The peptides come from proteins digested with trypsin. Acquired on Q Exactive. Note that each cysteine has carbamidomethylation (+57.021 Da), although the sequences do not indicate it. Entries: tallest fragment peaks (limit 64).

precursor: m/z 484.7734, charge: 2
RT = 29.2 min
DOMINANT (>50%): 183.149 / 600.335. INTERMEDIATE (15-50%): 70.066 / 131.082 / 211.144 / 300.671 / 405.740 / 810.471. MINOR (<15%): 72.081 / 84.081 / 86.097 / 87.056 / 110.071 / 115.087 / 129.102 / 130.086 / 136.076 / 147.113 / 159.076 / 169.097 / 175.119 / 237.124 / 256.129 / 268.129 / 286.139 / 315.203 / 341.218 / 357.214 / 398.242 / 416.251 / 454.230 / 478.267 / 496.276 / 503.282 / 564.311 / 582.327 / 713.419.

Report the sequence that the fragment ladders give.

The precursor ion (m/z 484.7734, charge 2+) has a neutral mass of 967.532 Da.

Beginning at water plus a proton (19.018), read the y ions from the C-terminus:
y1 147.113: +128.095 = K
y3 315.203: +168.090 = a gap that may be A + P (this step gives no order)
y4 416.251: +101.048 = T
y5 503.282: +87.031 = S
y6 600.335: +97.053 = P
y7 713.419: +113.084 = L/I
y8 810.471: +97.052 = P
From the final y ion to the full peptide (MH+): 158.07 = a gap that may be A + S, or G + T (this step gives no order)

Start at 1.007 (a proton) and follow the b series from the N-terminus:
b2 159.076: +158.069 = a gap that may be A + S, or G + T (this step gives no order)
b3 256.129: +97.053 = P

These singly charged ions give only part of the sequence: [158.069 Da]PLPST[168.090 Da]K. Any L could be I.

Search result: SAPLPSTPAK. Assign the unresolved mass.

Gap 158.069 -> SA (158.069)
Gap 168.090 -> PA (168.090)
The whole peptide comes to 967.534 Da, against 967.532 measured.

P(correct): 0.99
Fragment ions: immonium P = 70.066; immonium K-NH3 = 84.081; immonium L/I = 86.097; y1-H2O = 129.102; y1-NH3 = 130.086; a2 = 131.082; y1 = 147.113; b2 = 159.076; int. AP = 169.097; int. PL-CO = 183.149; int. PL = 211.144; b3 = 256.129; int. PST-H2O = 268.129; int. PST = 286.139; y6++ = 300.671; y3 = 315.203; y7++ = 357.214; y4-H2O = 398.242; y8++ = 405.740; y4 = 416.251; int. PSTPA = 454.230; int. PLPST = 496.276; y5 = 503.282; y6-H2O = 582.327; y6 = 600.335; y7 = 713.419; y8 = 810.471